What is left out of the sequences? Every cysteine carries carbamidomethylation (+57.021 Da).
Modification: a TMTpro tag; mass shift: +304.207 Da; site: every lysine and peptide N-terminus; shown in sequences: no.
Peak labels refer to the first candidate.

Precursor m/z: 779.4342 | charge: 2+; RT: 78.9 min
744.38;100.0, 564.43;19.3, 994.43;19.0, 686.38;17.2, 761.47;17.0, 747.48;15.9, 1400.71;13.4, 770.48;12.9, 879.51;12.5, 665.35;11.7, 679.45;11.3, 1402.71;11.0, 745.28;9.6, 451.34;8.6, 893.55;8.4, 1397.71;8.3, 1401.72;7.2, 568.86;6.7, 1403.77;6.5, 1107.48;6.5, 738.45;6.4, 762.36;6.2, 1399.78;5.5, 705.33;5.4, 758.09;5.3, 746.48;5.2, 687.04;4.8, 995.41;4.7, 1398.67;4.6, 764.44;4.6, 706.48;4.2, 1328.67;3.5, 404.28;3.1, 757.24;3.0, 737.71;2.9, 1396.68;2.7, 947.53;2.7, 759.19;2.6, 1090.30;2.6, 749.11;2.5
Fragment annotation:
451.34 y1 +K
564.43 y2 +L
679.45 y3 +D
893.55 y5 +VD
665.35 b4
764.44 b5 +V
879.51 b6 +D
994.43 b7 +D
1107.48 b8 +L
770.48 parent-H2O++
995.41 b7 isotope
Leading candidate: GSTDVDDLK
Assignment confidence: 99%
Other contenders: none close
Elemental formula: C54[13C]14H114N12[15N]4O24; Share of listed intensity explained: 29%; Bond coverage: 5 of 8; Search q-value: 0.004; Source protein: Isoform 3 of Kinesin-like protein KIF1B (KIF1B, O60333-3); Location: 812-820; Measured neutral mass: 1556.854 Da; Residues the ladder does not order: G1-D4

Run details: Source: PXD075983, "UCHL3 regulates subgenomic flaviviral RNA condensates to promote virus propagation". Sample organism: Homo sapiens. Biotin-labelled proteins captured on streptavidin magnetic beads, eluted by boiling, digested, TMT labelled, peptides fractionated; LC-MS/MS on Q Exactive Orbitrap. Digestion: trypsin. The instrument in this experiment was Q Exactive HF; ions were fragmented by CID. Low-resolution MS/MS; allow 0.5 m/z on fragment masses.